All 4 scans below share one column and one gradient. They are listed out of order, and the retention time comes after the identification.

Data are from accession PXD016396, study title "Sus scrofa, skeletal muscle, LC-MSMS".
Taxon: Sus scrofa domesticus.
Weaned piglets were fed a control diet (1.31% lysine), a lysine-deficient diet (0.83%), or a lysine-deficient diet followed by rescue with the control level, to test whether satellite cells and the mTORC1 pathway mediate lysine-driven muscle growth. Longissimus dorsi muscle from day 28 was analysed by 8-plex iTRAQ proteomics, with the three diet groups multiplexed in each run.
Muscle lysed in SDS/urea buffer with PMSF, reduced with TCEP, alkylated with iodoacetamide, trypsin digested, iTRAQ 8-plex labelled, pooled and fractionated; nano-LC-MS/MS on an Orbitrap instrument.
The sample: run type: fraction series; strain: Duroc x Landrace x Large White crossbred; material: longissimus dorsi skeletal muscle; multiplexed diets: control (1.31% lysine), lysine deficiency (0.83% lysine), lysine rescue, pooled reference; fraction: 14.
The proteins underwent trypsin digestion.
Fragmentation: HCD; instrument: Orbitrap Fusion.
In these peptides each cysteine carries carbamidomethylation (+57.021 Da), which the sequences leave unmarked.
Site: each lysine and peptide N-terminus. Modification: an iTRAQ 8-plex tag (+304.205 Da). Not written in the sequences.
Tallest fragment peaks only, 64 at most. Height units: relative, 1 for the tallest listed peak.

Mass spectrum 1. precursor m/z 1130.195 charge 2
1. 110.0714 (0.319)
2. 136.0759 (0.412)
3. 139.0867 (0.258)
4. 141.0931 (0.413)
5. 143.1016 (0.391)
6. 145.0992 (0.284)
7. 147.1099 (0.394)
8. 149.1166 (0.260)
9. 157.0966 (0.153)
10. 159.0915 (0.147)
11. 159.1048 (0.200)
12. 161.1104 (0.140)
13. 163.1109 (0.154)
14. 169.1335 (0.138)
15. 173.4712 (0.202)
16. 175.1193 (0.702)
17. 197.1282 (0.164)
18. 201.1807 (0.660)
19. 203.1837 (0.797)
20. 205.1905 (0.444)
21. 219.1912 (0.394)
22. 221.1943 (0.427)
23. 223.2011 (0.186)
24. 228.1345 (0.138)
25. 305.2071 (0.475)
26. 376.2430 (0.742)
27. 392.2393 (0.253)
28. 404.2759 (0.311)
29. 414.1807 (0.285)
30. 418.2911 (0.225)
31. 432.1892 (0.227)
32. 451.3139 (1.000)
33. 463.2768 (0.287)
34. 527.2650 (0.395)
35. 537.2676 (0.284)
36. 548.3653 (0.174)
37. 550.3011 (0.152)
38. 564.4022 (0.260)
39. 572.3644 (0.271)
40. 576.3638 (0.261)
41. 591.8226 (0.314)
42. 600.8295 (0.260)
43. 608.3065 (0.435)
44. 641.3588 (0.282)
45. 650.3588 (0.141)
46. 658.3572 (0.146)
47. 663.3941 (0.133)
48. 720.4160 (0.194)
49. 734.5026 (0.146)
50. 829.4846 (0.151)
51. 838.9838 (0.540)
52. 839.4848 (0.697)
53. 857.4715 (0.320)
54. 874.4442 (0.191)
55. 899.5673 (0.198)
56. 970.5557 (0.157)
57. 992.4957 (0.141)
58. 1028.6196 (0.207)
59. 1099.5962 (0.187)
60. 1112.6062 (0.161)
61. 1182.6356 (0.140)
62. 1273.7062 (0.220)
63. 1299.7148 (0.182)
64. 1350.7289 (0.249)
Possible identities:
* SALSGHLETVILGLLK (very strong)
Ion assignments: 451.3139 = y1, 839.4848 = b14-H2O++, 857.4715 = b6, 110.0714 = imm H, 591.8226 = b9-H2O++, 463.2768 = b2, 641.3588 = b10-H2O++, 576.3638 = b3, 600.8295 = b9++, 564.4022 = y2, 392.2393 = b1, 720.4160 = b5, 1099.5962 = b8, 1299.7148 = b10, 548.3653 = a3, 970.5557 = b7, 550.3011 = b8++, 734.5026 = y4, 650.3588 = b10++, 1182.6356 = b9-H2O, 663.3941 = b4
tR = 67.1 min

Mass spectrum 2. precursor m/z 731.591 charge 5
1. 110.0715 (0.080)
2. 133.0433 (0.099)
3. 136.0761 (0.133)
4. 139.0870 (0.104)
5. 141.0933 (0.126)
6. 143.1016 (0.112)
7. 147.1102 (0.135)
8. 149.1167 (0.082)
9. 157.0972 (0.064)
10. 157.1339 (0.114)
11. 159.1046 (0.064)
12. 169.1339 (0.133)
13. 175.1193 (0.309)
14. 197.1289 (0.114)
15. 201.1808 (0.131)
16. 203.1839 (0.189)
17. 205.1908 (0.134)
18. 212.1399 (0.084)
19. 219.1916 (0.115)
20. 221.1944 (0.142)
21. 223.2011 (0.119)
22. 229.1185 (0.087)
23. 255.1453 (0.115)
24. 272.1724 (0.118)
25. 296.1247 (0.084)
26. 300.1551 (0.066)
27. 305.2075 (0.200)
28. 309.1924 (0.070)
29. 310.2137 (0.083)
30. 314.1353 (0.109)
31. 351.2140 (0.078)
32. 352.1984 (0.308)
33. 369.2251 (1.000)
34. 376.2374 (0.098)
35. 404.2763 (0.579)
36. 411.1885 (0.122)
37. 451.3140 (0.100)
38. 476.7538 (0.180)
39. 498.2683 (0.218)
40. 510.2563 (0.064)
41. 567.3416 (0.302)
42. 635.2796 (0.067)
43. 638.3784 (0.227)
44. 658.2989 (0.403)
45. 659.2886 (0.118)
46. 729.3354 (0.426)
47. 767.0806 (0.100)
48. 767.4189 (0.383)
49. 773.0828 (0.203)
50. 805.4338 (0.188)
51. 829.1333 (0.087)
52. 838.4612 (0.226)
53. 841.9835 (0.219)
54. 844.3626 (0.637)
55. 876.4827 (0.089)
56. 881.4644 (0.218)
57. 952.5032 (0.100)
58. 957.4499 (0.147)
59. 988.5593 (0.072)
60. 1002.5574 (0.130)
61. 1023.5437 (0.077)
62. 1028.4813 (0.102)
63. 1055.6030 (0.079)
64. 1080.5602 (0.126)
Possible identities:
* VYAENAAGIGKPSHPSEPVLAIDACEPPR (very strong)
Ion assignments: 369.2251 = y3, 844.3626 = y7, 404.2763 = b1, 729.3354 = y6, 658.2989 = y5, 767.4189 = b4, 175.1193 = y1, 352.1984 = y3-NH3, 567.3416 = b2, 638.3784 = b3, 838.4612 = b19+++, 841.9835 = b11++, 498.2683 = y4, 881.4644 = b5, 773.0828 = b17+++, 805.4338 = b18+++, 957.4499 = y8, 136.0761 = imm Y, 169.1339 = int. PV-CO, 1002.5574 = b14++, 1080.5602 = b8, 411.1885 = int. PSEP, 272.1724 = y2, 255.1453 = y2-NH3, 197.1289 = int. PV, 314.1353 = int. PSE, 1028.4813 = y9, 952.5032 = b6, 133.0433 = imm C(cam), 229.1185 = int. ID, 296.1247 = int. PSE-H2O, 310.2137 = int. PVL, 110.0715 = imm H, 351.2140 = y3-H2O, 1023.5437 = b7, 635.2796 = int. PSHPSE, 300.1551 = int. AID, 510.2563 = int. PSEPV
tR = 49.2 min

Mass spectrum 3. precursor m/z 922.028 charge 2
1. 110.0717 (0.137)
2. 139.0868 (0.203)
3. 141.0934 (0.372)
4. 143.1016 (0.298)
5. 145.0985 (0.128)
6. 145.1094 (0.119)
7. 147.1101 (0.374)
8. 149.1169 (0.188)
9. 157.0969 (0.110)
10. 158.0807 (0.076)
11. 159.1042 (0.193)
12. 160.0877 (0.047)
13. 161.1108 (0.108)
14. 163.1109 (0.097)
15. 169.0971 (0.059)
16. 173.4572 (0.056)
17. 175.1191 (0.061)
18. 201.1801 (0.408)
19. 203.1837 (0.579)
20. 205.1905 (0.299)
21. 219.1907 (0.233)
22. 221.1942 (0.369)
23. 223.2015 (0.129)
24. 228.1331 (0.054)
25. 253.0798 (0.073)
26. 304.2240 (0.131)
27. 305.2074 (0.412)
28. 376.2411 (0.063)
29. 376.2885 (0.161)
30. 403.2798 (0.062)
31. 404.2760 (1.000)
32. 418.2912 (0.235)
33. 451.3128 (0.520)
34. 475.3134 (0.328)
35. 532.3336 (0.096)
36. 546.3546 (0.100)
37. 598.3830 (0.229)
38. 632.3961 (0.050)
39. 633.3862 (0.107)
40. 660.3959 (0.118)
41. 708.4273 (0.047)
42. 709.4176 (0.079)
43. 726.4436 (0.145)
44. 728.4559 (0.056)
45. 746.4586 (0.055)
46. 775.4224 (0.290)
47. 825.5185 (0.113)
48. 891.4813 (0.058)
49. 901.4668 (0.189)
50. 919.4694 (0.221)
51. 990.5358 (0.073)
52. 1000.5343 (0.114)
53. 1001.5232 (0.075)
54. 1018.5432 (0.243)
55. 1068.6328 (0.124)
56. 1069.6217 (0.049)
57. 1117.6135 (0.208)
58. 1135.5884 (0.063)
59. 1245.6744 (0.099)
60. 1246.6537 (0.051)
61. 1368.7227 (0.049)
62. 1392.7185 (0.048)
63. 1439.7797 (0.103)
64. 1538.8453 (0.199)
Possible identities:
* VAGQDGSVVQFK (very strong)
Ion assignments: 404.2760 = b1, 451.3128 = y1, 475.3134 = b2, 775.4224 = b5, 1018.5432 = b8, 598.3830 = y2, 919.4694 = b7, 1117.6135 = b9, 901.4668 = b7-H2O, 376.2885 = a1, 726.4436 = y3, 1068.6328 = y7, 660.3959 = b4, 1000.5343 = b8-H2O, 825.5185 = y4, 1439.7797 = y11, 1245.6744 = b10, 532.3336 = b3, 709.4176 = y3-NH3, 1001.5232 = b8-NH3, 891.4813 = a7, 228.1331 = int. VQ, 1368.7227 = y10, 1392.7185 = b11, 708.4273 = y3-H2O
tR = 44.2 min

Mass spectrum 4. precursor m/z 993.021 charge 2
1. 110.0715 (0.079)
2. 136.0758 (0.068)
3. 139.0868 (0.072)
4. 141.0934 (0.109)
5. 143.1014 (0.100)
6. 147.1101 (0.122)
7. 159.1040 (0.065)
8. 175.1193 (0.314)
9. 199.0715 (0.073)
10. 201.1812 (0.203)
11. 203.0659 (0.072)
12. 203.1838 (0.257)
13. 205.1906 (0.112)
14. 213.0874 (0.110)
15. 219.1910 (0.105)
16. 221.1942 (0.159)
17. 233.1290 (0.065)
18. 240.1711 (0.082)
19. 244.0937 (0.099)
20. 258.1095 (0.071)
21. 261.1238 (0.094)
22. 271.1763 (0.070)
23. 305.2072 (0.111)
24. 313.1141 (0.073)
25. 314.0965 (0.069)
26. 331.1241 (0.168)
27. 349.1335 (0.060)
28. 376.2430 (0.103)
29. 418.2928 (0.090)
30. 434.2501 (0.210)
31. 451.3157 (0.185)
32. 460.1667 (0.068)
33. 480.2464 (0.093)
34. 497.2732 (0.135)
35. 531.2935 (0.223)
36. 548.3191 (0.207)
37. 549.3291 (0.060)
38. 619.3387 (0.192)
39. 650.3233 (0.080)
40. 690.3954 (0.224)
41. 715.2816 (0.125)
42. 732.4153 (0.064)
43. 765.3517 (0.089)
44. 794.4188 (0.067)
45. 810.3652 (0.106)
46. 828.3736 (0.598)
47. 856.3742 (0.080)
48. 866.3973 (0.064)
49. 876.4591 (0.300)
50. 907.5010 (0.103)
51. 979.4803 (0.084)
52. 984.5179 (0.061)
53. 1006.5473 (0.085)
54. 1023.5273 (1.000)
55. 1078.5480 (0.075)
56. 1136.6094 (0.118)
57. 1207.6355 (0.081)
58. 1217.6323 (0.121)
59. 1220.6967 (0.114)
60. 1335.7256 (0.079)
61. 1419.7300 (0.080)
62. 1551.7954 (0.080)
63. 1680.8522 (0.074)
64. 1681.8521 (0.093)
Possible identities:
* ETDDTLVLSFVGQTR (very strong)
Ion assignments: 175.1193 = y1, 434.2501 = b1, 1220.6967 = y11, 907.5010 = y8, 765.3517 = b4, 1006.5473 = y9, 979.4803 = b6, 650.3233 = b3, 1551.7954 = y14, 1335.7256 = y12, 1078.5480 = b7, 794.4188 = y7, 866.3973 = b5, 984.5179 = precursor-NH3++
tR = 63.4 min